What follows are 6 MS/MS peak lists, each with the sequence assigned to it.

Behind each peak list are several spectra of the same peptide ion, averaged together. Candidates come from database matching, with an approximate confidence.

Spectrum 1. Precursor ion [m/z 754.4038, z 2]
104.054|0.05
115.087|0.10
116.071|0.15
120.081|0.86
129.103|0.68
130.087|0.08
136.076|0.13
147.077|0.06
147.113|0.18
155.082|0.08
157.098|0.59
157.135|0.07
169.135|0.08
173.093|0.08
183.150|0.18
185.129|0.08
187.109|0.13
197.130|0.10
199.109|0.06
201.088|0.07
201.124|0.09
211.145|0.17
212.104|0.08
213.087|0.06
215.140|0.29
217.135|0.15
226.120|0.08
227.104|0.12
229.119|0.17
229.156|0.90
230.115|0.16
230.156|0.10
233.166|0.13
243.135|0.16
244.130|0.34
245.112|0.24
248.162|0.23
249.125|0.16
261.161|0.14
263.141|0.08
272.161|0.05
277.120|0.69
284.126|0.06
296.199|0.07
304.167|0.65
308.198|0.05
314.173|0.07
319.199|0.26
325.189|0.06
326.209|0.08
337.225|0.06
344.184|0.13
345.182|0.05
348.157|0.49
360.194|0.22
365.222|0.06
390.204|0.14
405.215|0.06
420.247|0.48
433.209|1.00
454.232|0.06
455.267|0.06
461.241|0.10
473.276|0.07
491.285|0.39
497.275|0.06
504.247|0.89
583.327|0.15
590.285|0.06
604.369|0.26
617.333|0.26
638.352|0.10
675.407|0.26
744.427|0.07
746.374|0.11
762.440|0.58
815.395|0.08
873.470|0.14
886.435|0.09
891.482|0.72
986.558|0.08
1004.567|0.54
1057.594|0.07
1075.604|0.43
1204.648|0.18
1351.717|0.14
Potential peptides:
  (carb)-IFEALESALATATK [99%]
Peak assignments:
mz,ion
433.209,b3
504.247,b4
120.081,imm. F
891.482,y9
277.120,int FE
129.103,a1
304.167,b2
157.098,b1
762.440,y8
1004.567,y10
348.157,int FEA
420.247,y4
1075.604,y11
491.285,y5
244.130,int ATA
215.140,int LE-CO
604.369,y6
617.333,b5
675.407,y7
319.199,y3
248.162,y2
1204.648,y12
147.113,y1
243.135,int LE
249.125,int FE-CO
873.470,y9-H2O
1351.717,y13
746.374,b6
461.241,int FEAL
886.435,b8-H2O
185.129,int AL
130.087,y1-NH3
986.558,y10-H2O
155.082,int AT-H2O
173.093,int AT
226.120,int ATA-H2O
815.395,b7-H2O
744.427,y8-H2O
1057.594,y11-H2O
157.135,int AL-CO
201.088,int EA
473.276,y5-H2O
314.173,int EAL
405.215,a3
272.161,int SAL
345.182,int ATAT

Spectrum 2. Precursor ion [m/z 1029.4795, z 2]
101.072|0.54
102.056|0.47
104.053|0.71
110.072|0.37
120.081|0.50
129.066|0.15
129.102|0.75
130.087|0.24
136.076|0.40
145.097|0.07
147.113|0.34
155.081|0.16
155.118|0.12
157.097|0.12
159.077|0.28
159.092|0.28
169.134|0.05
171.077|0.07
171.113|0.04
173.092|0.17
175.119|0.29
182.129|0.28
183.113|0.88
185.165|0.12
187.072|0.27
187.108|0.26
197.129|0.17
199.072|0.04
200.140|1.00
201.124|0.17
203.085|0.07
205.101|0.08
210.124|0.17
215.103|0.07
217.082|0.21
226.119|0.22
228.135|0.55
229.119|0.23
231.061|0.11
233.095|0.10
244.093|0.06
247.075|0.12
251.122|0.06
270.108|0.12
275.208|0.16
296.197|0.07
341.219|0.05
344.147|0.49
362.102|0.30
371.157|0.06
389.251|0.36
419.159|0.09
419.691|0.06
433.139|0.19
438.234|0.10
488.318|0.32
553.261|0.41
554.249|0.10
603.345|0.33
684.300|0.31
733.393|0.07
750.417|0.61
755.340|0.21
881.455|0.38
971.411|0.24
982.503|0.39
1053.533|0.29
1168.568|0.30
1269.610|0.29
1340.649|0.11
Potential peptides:
  QVIDDM(ox)ATDATMFDVNKK [99%]
Peak assignments:
mz,ion
200.140,a2
129.102,y1-H2O
104.053,imm. M
750.417,y6
228.135,b2
101.072,a1
120.081,imm. F
344.147,int IDD
553.261,b5-H2O
982.503,y8
881.455,y7
389.251,y3
147.113,y1
603.345,y5
488.318,y4
1168.568,y10
1269.610,y11
1053.533,y9
159.077,int DA-CO
187.072,int DA
187.108,int DV-CO
130.087,y1-NH3
229.119,int ID
217.082,int TD
173.092,int AT
201.124,int ID-CO
210.124,b2-H2O
275.208,y2
155.081,int AT-H2O
1340.649,y12
231.061,int DD
554.249,b5-NH3
438.234,b4-H2O
233.095,int TM
419.159,int DATM
205.101,int TM-CO
145.097,int AT-CO
215.103,int DV
733.393,y6-NH3
341.219,b3
199.072,int TD-H2O

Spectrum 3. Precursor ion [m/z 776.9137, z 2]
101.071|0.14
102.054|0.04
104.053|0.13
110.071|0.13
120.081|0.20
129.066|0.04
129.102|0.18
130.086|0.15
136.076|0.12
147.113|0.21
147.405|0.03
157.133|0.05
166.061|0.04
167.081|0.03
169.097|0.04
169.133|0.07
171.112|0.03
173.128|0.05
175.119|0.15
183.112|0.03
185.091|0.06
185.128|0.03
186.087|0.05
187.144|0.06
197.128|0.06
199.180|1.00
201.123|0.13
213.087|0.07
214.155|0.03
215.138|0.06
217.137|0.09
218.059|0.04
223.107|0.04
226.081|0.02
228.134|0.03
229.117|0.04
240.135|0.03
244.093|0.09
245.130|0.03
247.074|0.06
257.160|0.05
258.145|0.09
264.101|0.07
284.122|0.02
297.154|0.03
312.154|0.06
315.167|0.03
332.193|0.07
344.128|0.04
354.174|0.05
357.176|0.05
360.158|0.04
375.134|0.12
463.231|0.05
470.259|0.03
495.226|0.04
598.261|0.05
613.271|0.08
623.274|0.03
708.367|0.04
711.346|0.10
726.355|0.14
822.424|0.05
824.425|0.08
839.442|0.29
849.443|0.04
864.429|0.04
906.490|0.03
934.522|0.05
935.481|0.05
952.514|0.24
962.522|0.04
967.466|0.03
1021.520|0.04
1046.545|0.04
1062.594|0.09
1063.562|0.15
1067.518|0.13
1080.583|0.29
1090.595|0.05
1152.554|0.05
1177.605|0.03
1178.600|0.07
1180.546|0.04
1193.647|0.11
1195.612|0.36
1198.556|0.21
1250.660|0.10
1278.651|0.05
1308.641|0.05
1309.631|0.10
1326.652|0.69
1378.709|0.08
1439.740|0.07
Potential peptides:
  LIMDQIILQMGQK, carrying a sodium ion in place of a proton (+21.982 Da) at an undetermined site [99%]
Peak assignments:
mz,ion
199.180,a2
1326.652,y11
1195.612,y10
1080.583,y9
839.442,y7
952.514,y8
1063.562,y9-NH3
726.355,y6
101.071,imm. Q
104.053,imm. M
375.134,int MDQ
1309.631,y11-NH3
244.093,int DQ
217.137,int IM-CO
613.271,y5
1178.600,y10-NH3
1439.740,y12
247.074,int MD
1308.641,y11-H2O
354.174,y3
357.176,int DQI
822.424,y7-NH3
186.087,int GQ
169.097,y1
360.158,int IMD
1177.605,y10-H2O
470.259,int DQII
245.130,int IM
297.154,y2

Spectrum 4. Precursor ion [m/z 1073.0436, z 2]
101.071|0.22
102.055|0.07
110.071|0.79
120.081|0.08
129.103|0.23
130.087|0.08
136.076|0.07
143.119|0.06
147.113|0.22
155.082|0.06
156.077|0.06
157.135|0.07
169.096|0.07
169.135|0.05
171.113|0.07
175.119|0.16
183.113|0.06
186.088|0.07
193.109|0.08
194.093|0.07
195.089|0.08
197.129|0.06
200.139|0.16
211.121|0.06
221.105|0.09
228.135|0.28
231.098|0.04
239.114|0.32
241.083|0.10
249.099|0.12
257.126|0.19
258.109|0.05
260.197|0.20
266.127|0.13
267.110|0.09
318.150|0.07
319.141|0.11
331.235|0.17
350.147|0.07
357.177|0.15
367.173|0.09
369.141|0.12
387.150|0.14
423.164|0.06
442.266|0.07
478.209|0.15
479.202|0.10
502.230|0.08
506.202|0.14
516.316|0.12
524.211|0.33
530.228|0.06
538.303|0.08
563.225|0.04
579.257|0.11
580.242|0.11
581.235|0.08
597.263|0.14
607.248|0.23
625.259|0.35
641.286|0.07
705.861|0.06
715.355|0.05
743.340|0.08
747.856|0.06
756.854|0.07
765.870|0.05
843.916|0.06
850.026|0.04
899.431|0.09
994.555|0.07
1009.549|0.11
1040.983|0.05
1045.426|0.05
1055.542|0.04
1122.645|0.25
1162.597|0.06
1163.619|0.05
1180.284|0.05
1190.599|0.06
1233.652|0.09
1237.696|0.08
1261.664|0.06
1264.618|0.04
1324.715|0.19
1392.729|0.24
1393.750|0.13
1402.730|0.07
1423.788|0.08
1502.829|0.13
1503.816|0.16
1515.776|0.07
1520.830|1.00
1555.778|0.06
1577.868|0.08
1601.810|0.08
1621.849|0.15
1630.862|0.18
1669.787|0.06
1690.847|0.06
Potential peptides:
  EEQHTPVSDISALTVGQALK, carrying a sodium ion in place of a proton (+21.982 Da) at an undetermined site [99%]
Peak assignments:
mz,ion
1520.830,y15
110.071,imm. H
625.259,b5
524.211,b4
239.114,int HT
607.248,b5-H2O
129.103,y1-H2O
101.071,imm. Q
147.113,y1
260.197,y2
257.126,int GQA
1324.715,y13
331.235,y3
1503.816,y15-NH3
1621.849,y16
387.150,b3
597.263,a5
506.202,b4-H2O
1502.829,y15-H2O
266.127,int QH
369.141,b3-H2O
516.316,y5
241.083,b2-H2O
221.105,int HT-H2O
367.173,int QHT
899.431,b17-NH3++
1237.696,y12
1423.788,y14
130.087,y1-NH3
186.088,int GQ
102.055,a1
756.854,b14-H2O++
442.266,y4-NH3
843.916,b16++
1669.787,b16-NH3
197.129,int PV
211.121,int HT-CO
765.870,b14++
169.135,int PV-CO
1045.426,b9
258.109,int EQ
231.098,a2

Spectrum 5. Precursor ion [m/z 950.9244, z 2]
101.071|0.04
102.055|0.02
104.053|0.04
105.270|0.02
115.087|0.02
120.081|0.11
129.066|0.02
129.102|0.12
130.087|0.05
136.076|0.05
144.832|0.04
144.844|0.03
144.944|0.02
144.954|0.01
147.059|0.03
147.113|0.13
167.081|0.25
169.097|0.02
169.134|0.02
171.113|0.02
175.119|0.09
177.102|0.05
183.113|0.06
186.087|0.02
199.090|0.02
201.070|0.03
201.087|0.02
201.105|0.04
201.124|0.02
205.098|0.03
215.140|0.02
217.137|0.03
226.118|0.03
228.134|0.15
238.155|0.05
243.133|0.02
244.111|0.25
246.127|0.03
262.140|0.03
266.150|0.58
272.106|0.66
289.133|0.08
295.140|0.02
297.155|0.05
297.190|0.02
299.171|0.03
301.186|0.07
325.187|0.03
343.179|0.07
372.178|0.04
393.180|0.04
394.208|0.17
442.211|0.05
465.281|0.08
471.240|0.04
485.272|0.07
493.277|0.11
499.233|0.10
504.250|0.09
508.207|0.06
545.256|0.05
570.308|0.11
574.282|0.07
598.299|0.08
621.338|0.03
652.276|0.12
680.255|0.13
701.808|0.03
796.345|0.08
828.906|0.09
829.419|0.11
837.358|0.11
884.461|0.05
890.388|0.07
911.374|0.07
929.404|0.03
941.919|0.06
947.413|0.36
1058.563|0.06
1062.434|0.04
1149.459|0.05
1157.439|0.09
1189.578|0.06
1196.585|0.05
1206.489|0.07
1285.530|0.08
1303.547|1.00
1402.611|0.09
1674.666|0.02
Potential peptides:
  AGVPC(pam)VPGSDGPLGDDMDK [99%]
Peak assignments:
mz,ion
1303.547,y13
947.413,y9
228.134,b3
147.113,y1
680.255,y6
652.276,y13++
129.102,y1-H2O
837.358,y16++
570.308,a6
499.233,b5
1402.611,y14
1285.530,y13-H2O
598.299,b6
890.388,y8
1206.489,y12
941.919,precursor-H2O++
508.207,y4
130.087,y1-NH3
1062.434,y10
393.180,y3
101.071,a2
471.240,a5
104.053,imm. M
262.140,y2
325.187,b4
929.404,y9-H2O
701.808,y14++
297.190,a4
129.066,b2

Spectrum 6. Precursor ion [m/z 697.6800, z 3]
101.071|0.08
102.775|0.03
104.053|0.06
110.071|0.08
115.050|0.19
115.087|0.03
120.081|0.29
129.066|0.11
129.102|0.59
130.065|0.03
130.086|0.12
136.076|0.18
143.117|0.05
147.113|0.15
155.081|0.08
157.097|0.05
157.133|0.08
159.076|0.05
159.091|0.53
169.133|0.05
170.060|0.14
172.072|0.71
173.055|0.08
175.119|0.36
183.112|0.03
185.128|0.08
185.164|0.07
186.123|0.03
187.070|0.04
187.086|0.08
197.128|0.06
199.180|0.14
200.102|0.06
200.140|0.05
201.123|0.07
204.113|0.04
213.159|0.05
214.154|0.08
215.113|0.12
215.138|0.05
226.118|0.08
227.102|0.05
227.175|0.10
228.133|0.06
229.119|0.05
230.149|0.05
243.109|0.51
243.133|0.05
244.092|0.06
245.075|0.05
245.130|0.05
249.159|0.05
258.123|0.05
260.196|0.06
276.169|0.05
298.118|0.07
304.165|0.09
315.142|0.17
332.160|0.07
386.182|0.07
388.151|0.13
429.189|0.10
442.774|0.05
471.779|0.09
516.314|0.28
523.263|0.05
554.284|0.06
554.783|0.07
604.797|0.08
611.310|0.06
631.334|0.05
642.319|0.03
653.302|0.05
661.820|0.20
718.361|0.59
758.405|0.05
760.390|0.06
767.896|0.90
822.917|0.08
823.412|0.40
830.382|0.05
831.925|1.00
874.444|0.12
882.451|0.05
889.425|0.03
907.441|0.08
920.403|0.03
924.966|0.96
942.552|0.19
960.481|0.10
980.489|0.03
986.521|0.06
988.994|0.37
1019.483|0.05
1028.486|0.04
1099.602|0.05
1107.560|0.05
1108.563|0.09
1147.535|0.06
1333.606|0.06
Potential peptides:
  (carb)-AGAWQVINYREEDLVER [99%]
Peak assignments:
mz,ion
831.925,y13++
924.966,y14++
767.896,y12++
172.072,b2
718.361,y11++
159.091,imm. W
243.109,b3
823.412,y13-NH3++
988.994,y16++
175.119,y1
516.314,y4
661.820,y10++
115.050,b1
136.076,imm. Y
315.142,int WQ
215.113,a3
129.066,int GA
429.189,b4
960.481,y15++
304.165,y2
604.797,y9++
822.917,y13-H2O++
101.071,imm. Q
201.123,int DL-CO
185.164,int VI-CO
386.182,int AWQ
228.133,int QV
760.390,y6
258.123,int AW
653.302,y10-NH3++
229.119,int DL
523.263,y8++
213.159,int VI
245.075,int ED
200.140,int QV-CO
1028.486,b9-H2O
889.425,y7
980.489,y16-NH3++

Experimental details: Sample from Escherichia coli. Which fragmentation method? HCD.